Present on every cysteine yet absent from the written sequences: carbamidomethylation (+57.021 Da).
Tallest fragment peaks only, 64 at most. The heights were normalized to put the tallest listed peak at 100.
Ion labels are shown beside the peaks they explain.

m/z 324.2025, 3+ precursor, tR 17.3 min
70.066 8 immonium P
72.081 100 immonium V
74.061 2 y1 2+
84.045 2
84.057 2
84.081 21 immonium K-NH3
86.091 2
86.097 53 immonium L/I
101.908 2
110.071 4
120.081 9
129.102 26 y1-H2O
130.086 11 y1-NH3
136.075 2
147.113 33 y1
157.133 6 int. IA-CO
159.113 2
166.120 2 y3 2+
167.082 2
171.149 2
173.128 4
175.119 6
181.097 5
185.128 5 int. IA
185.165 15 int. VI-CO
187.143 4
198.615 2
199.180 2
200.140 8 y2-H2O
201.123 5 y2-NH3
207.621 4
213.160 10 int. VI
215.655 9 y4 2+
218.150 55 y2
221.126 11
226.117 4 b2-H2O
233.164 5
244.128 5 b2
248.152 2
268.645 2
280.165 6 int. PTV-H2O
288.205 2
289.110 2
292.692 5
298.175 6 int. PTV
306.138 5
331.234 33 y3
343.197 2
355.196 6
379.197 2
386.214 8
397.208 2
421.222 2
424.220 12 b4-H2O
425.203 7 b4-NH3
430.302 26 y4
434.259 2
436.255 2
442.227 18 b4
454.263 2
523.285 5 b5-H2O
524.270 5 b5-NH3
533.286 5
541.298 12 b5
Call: DKPTVVIAK (near certain, 99%)
PTMs: none
Precursor error: -0.2 ppm
Matched intensity: 80%
Backbone bonds with an ion: 6 of 8
Source protein: transketolase (PSYICH_LOCUS14143, A0A9P0DD90)
Position in protein: 232-240
Taxon: Psylliodes chrysocephalus
Measured neutral mass: 969.586 Da

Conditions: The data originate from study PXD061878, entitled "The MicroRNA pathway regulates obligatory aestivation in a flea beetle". The sample under study is from Psylliodes chrysocephalus. The sample: material: whole body, adult females (pool of 4). Digestion of the proteins employed trypsin. The fragmentation method was HCD, and the measurements were made on Q Exactive.